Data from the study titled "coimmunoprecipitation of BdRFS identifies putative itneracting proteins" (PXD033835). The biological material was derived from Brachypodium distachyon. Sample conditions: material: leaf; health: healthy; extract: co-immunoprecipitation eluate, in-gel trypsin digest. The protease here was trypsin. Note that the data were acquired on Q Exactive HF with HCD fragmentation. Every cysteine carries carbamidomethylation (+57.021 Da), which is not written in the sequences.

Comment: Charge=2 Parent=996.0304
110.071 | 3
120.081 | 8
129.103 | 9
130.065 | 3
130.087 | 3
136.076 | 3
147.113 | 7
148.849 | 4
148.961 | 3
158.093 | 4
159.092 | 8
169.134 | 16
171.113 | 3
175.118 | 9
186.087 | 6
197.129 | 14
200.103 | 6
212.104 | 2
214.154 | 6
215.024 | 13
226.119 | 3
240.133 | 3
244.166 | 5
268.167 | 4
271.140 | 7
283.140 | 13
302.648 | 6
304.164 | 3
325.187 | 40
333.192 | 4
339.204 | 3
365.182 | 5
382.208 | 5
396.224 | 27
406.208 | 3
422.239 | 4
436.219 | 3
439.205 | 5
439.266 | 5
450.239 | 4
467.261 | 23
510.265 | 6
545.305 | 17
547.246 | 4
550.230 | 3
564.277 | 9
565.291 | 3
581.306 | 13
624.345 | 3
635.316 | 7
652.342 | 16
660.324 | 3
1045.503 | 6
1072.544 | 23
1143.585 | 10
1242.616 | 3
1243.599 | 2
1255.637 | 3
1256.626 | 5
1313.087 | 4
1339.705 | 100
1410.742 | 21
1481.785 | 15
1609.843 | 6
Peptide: NAPVQAAPVAPALMDAAVER
Reliability: 99%
Mods: none
Precursor mass error: +7.9 ppm
Matched intensity: 75%
Bond coverage: 12 of 19
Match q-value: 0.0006
Protein match: Carbonic anhydrase (LOC100834303, A0A0Q3ISW1)
Precursor neutral mass: 1990.046 Da
Order not shown by the fragments: N1-A2, P8-V9, P11-M14, A16-V18
Assignments: 1339.705 -> y13, 325.187 -> internal PVQ, 396.224 -> internal APVQ, 1072.544 -> y10, 467.261 -> internal PVQAA, 1410.742 -> y14, 545.305 -> y5, 169.134 -> internal PV-CO, 652.342 -> b7, 1481.785 -> y15, 197.129 -> internal PV, 283.140 -> b3, 581.306 -> b6, 1143.585 -> y11, 564.277 -> b6-NH3, 175.118 -> y1, 635.316 -> b7-NH3, 271.140 -> internal QAA, 1609.843 -> y16, 186.087 -> b2, 200.103 -> internal QA, 510.265 -> b5, 382.208 -> b4, 365.182 -> b4-NH3, 268.167 -> internal APV, 158.093 -> a2, 339.204 -> internal AAPV, 624.345 -> a7, 171.113 -> internal VA, 240.133 -> internal AAP, 660.324 -> y6, 304.164 -> y2